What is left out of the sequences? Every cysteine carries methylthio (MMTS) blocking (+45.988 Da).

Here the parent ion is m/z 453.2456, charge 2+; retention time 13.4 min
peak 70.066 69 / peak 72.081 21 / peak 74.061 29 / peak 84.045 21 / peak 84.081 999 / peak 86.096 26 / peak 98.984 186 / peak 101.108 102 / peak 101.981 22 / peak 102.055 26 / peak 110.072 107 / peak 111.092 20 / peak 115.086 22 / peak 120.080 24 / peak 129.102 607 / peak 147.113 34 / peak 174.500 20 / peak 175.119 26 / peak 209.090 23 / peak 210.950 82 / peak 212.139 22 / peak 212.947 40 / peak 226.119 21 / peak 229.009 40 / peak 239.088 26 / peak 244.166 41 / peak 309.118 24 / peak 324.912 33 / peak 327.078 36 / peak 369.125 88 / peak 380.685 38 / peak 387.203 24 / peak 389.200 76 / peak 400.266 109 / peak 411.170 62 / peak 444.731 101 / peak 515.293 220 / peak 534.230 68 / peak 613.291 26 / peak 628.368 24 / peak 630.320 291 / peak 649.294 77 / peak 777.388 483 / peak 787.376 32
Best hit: KFDDRPK
Probability: 99%
Lower-ranked matches: none found
Precursor error: -0.0 ppm; Backbone bonds with an ion: 6 of 6; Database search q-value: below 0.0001; From protein: FMR1-interacting protein NUFIP2 (NUFIP2, Q7Z417); Taxon: Homo sapiens
Ions assigned:
| m/z | ion |
|---|---|
| 70.066 | Imm-P |
| 84.081 | Imm-K-NH3 |
| 101.108 | a1 |
| 120.080 | Imm-F |
| 129.102 | y1-H2O |
| 147.113 | y1 |
| 244.166 | y2 |
| 380.685 | y6-NH3 2+ |
| 389.200 | y6 2+ |
| 400.266 | y3 |
| 444.731 | precursor-NH3 2+ |
| 515.293 | y4 |
| 534.230 | int FDDR |
| 613.291 | y5-NH3 |
| 630.320 | y5 |
| 777.388 | y6 |

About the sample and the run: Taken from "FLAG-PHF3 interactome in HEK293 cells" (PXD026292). Taxonomy: Homo sapiens. The study identifies PHF3 as a reader of the phosphorylated RNA polymerase II C-terminal domain and a regulator of transcription and mRNA stability. This dataset maps the PHF3 interactome: FLAG-tagged PHF3 was transiently expressed in HEK293T cells and immunoprecipitated with anti-FLAG beads, with empty-vector immunoprecipitations as controls, across several independent experiments. Recorded for this sample: strain: HEK293T; material: cells (anti-FLAG immunoprecipitate); treatment: empty vector control; time: 48 h after transfection; extract: glycine eluate, trypsin digest. Enzymatic digestion was performed using trypsin. Peptides were fragmented with HCD and the spectra were recorded on Q Exactive.